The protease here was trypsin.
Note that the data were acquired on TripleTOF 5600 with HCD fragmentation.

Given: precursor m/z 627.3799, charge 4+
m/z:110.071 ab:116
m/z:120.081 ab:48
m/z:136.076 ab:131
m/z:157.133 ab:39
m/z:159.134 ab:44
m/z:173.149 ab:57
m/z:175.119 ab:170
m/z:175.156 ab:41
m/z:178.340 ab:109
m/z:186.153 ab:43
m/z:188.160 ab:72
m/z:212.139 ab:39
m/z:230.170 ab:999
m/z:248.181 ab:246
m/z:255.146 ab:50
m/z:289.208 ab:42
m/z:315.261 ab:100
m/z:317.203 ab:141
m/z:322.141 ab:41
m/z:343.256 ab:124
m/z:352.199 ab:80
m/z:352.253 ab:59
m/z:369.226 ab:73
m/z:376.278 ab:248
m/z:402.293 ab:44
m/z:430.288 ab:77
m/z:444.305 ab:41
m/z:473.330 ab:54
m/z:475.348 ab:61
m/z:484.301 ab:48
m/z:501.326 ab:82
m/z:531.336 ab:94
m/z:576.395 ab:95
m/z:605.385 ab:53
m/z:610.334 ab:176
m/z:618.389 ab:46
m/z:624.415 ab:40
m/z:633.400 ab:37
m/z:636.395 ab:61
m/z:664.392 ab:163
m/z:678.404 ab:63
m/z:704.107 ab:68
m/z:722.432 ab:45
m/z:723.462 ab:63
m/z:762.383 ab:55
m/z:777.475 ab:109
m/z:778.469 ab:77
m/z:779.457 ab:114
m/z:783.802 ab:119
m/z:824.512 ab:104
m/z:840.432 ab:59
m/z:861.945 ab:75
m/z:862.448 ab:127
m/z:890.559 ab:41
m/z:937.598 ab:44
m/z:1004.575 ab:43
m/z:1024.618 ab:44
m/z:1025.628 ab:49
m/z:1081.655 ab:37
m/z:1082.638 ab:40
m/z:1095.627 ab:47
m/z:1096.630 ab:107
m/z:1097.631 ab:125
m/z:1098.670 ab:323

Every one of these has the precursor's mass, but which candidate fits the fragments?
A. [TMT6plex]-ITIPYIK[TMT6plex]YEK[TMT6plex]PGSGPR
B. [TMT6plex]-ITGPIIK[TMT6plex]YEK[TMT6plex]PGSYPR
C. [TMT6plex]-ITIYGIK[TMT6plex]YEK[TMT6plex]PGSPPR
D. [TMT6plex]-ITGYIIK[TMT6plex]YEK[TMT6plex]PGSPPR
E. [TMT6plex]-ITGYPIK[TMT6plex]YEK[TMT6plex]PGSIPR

D ([TMT6plex]-ITGYIIK[TMT6plex]YEK[TMT6plex]PGSPPR). Series b and y, matched ions: 5 for A, 5 for B, 11 for C, 13 for D and 6 for E.

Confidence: high
Identified fragments:
  175.12 y1
  369.23 y3
  610.33 y6
  484.30 y7++
  1096.63 y8
  1082.64 y15++
  343.26 b1
  444.31 b2
  501.33 b3
  664.39 b4
  777.48 b5
  890.56 b6
  624.42 b7++
  255.15 y2-NH3
  352.20 y3-NH3
  315.26 a1
  473.33 a3
  636.40 a4
  322.14 internal TGY
  136.08 imm. Y
  230.17 cleaved tag
  1097.63 y8 isotope